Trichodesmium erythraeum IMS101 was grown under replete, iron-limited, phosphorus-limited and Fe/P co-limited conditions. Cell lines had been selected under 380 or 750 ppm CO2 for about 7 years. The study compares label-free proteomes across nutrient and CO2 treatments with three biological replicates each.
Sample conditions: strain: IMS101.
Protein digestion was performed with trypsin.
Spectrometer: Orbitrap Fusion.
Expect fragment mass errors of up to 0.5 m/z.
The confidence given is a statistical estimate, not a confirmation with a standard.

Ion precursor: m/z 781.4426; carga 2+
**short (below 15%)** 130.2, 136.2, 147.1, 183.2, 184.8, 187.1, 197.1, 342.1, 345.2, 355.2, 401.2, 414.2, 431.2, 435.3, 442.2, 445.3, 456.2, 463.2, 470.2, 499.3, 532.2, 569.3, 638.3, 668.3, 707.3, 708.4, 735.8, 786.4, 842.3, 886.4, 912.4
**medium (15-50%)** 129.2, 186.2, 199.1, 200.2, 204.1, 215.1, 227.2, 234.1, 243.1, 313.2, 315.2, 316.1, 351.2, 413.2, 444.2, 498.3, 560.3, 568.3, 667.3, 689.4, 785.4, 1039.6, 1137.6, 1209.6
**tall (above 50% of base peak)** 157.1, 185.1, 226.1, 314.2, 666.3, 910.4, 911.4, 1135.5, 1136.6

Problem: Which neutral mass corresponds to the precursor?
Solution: Result 1560.871 Da; calc: (m/z − 1.00728) × 2.

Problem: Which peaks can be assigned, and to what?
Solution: y1 (147.1), y2 (204.1), y3 (351.2), y4 (498.3), y5 (569.3), y6 (666.3), y8 (910.4), y10 (1135.5), y12 2+ (689.4), b2 (185.1), b3 (314.2), y1-H2O (129.2), a2 (157.1), y8 13C (911.4)

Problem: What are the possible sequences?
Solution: ALEIPKPFPAFFGK (confident, 99%)

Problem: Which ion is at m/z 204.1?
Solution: m/z 204.1 represents y2, namely the last 2 residues (GK), charge 1+.

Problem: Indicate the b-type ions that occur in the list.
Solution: b2 and b3.